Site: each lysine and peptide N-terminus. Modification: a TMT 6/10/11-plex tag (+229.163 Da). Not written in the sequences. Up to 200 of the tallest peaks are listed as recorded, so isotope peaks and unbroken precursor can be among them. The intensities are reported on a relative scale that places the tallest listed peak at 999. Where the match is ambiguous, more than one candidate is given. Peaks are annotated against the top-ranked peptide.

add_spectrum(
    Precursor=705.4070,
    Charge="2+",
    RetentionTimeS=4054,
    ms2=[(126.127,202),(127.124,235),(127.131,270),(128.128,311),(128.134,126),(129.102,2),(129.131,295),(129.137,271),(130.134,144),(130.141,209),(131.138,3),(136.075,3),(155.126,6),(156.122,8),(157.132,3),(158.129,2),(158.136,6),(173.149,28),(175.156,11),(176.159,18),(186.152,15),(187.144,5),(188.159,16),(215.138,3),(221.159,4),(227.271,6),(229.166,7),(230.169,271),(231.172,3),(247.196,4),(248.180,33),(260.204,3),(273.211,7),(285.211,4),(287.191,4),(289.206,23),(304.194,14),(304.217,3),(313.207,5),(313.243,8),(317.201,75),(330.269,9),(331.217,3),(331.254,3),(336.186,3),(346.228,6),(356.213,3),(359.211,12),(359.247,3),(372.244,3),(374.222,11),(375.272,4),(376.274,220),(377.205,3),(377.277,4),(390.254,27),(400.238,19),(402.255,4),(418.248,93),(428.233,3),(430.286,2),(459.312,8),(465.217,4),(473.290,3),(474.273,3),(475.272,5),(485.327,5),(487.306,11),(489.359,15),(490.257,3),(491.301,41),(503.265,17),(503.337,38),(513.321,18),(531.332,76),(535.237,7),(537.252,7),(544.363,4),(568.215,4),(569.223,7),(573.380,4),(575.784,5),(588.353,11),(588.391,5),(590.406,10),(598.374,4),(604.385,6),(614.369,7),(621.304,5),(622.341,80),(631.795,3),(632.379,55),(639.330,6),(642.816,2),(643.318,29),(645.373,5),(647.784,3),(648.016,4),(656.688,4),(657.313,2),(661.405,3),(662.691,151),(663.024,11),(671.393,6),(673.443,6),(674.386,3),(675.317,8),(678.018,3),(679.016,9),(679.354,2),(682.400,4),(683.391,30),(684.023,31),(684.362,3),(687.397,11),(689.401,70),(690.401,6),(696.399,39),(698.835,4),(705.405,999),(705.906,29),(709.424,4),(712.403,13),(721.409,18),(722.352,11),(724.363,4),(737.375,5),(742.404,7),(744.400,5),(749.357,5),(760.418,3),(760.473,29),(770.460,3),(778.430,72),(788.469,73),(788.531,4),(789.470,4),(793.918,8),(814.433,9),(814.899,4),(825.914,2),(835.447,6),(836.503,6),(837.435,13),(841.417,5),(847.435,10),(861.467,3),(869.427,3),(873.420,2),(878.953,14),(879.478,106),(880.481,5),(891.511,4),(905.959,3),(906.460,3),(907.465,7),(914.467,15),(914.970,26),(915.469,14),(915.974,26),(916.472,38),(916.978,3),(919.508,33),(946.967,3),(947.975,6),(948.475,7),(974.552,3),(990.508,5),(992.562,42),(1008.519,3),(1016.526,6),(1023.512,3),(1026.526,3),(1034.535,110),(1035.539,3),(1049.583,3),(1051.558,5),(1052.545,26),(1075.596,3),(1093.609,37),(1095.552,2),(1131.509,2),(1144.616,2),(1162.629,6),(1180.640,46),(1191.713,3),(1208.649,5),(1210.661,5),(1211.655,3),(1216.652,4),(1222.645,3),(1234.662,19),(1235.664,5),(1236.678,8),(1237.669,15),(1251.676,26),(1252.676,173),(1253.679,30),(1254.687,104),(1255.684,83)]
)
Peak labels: 705.405 parent++, 128.128 reporter ion, 129.131 reporter ion, 129.137 reporter ion, 230.169 intact tag, 127.131 reporter ion, 127.124 reporter ion, 376.274 y1, 130.141 reporter ion, 126.127 reporter ion, 130.134 reporter ion, 128.134 reporter ion, 1034.535 b8, 879.478 y6, 418.248 b2, 622.341 y3, 531.332 b3, 317.201 b1, 788.469 b6, 778.430 y5, 689.401 b5, 632.379 b4, 992.562 y7, 491.301 y2, 696.399 parent-H2O++, 503.337 a3, 1093.609 y8, 919.508 b7, 705.906 parent++ isotope, 760.473 a6, 390.254 a2, 289.206 a1, 400.238 b2-H2O, 721.409 y4, 513.321 b3-H2O, 614.369 b4-H2O, 690.401 b5 isotope, 671.393 b5-H2O, 604.385 a4, 1016.526 b8-H2O, 880.481 y6 isotope, 187.144 internal TI-CO, 377.277 y1 isotope, 789.470 b6 isotope, 891.511 a7, 359.247 y1-NH3, 974.552 y7-H2O, 474.273 y2-NH3, 760.418 y5-H2O, 1035.539 b8 isotope, 231.172 intact tag isotope, 661.405 a5, 770.460 b6-H2O, 473.290 y2-H2O, 1075.596 y8-H2O, 861.467 y6-H2O, 131.138 reporter ion, 215.138 internal TI
Leading candidate: STITGVMDK, 0.99
Modifications: only the fixed ones | Elemental formula: C55[13C]8H110N12[15N]2O19S | Theoretical neutral mass: 1408.8001 Da | Explained intensity: 75% | Taxon: Homo sapiens | Precursor neutral mass: 1408.799 Da | Stretches of unproven order: none

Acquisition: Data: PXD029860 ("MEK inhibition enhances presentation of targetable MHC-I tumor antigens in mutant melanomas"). Species sampled: Homo sapiens. The study asks how MEK inhibition changes the repertoire of MHC-I-presented peptides in NRAS or BRAF mutant melanoma cell lines. Quantitative immunopeptidomics, with ubiquitination and protein expression profiling, compared MEK inhibitor-treated cells with controls to find upregulated tumor antigens that can then be targeted with pMHC-specific T cell engagers and antibody drug conjugates. Sample details: strain: SK-MEL-28; material: melanoma cells. Digestion: trypsin. Instrument: Orbitrap Exploris 480, HCD.